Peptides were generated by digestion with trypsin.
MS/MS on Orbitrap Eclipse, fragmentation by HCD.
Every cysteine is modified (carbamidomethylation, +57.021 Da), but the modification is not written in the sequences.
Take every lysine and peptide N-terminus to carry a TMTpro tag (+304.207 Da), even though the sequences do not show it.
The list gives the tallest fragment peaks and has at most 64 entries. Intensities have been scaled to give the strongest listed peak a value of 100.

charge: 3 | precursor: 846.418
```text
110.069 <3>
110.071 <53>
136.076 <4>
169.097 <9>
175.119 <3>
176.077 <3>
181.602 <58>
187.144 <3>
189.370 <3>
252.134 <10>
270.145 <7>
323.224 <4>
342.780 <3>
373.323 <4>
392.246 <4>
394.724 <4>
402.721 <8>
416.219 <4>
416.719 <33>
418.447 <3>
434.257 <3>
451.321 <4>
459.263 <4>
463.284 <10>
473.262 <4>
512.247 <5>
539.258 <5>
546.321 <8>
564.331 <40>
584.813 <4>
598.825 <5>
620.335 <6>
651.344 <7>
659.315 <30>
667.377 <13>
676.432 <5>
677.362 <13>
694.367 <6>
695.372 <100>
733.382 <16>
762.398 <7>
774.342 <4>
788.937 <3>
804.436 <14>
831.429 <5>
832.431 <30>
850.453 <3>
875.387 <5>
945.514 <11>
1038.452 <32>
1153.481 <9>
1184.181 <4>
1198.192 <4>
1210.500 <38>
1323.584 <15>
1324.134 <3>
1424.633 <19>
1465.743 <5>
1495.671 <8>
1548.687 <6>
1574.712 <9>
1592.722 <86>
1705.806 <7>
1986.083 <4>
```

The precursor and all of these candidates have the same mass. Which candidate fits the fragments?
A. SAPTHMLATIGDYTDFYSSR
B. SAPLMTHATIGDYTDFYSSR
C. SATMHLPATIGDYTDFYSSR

C. The counts of b and y ions that match are 13 for A, 13 for B and 21 for C.

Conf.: 0.99
Annotated peaks: 695.372 (b4), 1592.722 (y14), 110.071 (H immonium), 564.331 (b3), 1210.500 (y10), 416.719 (b5++), 1038.452 (y8), 832.431 (b5), 659.315 (y5), 1424.633 (y12), 1323.584 (y11), 804.436 (a5), 677.362 (b4-H2O), 667.377 (a4), 945.514 (b6), 252.134 (PAT-H2O internal), 463.284 (b2), 1153.481 (y9), 169.097 (PA internal), 1574.712 (y14-H2O), 1495.671 (y13), 546.321 (b3-H2O), 270.145 (PAT internal), 1705.806 (y15), 512.247 (y4), 875.387 (y7), 598.825 (b9-H2O++), 473.262 (b6++), 774.342 (y6), 136.076 (Y immonium), 392.246 (b1), 175.119 (y1)